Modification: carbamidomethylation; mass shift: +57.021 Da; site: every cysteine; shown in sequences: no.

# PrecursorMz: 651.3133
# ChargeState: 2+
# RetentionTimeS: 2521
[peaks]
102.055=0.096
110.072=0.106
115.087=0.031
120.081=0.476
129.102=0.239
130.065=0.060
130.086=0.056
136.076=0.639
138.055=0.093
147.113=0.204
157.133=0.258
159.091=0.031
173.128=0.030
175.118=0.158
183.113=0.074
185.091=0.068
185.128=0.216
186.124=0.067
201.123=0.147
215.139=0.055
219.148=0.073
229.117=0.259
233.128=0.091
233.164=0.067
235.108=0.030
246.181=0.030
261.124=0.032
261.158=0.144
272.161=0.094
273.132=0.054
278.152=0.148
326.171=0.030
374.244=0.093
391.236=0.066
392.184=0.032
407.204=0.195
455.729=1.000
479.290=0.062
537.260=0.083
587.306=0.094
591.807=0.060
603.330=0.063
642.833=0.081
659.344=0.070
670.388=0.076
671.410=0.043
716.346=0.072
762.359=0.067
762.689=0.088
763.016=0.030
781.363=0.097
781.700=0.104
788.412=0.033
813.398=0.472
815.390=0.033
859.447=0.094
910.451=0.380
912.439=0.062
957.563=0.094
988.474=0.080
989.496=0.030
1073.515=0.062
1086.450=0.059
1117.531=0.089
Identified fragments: 175.118 (y1 +R); 587.306 (y4 +FHQ); 716.346 (y5 +E); 813.398 (y6 +P); 407.204 (y6^2); 910.451 (y7 +P); 455.729 (y7^2); 1073.515 (y8 +Y); 537.260 (y8^2); 229.117 (b2 +ID); 392.184 (b3 +Y); 201.123 (a2); 233.128 (YP-CO internal); 261.124 (YP internal); 102.055 (Imm-E); 110.072 (Imm-H); 120.081 (Imm-F); 136.076 (Imm-Y)
Top hit: IDYPPEFHQR
Posterior probability: 90%
Mods: none
Formula: C60H84N16O17
Precursor mass error: -6.1 ppm
From protein: YTH domain-containing protein 1 (YTHDC1, Q96MU7)
Neutral mass: 1300.612 Da
Stretches of unproven order: I1-D2, F7-Q9

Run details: Material from Homo sapiens was analysed. The sample: method: label-free. Digestion enzyme: trypsin. The spectra were recorded with HCD fragmentation.